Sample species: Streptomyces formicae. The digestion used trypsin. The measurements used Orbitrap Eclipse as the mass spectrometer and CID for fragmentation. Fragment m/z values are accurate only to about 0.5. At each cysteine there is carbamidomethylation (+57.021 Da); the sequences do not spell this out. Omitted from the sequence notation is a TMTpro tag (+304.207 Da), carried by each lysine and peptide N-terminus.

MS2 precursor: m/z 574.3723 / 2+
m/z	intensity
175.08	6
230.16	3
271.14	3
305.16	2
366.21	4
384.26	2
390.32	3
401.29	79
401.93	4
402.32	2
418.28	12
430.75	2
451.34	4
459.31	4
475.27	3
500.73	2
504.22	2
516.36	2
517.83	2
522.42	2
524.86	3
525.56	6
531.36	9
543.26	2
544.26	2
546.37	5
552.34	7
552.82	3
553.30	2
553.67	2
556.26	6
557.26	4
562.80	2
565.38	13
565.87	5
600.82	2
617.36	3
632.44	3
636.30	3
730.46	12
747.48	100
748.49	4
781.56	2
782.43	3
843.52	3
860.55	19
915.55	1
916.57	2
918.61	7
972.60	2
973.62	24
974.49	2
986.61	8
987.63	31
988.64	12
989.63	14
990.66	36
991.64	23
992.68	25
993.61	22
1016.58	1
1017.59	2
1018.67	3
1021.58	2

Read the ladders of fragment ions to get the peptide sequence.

The 2+ precursor at m/z 574.3723 corresponds to a neutral mass of 1146.730 Da.

y series, read from the C-terminus, beginning at water plus a proton (19.018):
y1 175.08: +156.06 = R
y3 401.29: +226.21 = possibly E + P, or L/I + L/I
y5 617.36: +216.07 = possibly D + T, or E + S
y6 730.46: +113.10 = L/I
Gap between the last y ion and the whole peptide (MH+): 417.28 = L/I with the terminal +304.21

b ions, from the N-terminus, starting at a proton (1.007):
b1 418.28: +417.27 = L/I with the terminal +304.21
b2 531.36: +113.08 = L/I
b3 632.44: +101.08 = T
b4 747.48: +115.04 = D
b5 860.55: +113.07 = L/I
b6 973.62: +113.07 = L/I
Subtracting water and the last b ion from MH+: 156.11 = R

Matched to LLTDLLR, 1146.730 Da calc. The masses do not tell L from I, so that choice is not read from the ladders.

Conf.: 99%
Peak labels: y1 +R at 175.08; y3 +LL at 401.29; y5 +TD at 617.36; y6 +L at 730.46; b1 +L at 418.28; b2 +L at 531.36; b3 +T at 632.44; b4 +D at 747.48; b5 +L at 860.55; b6 +L at 973.62; y2-NH3 at 271.14; a1 at 390.32; parent-H2O++ at 565.38; b4 isotope at 748.49; b6 isotope at 974.49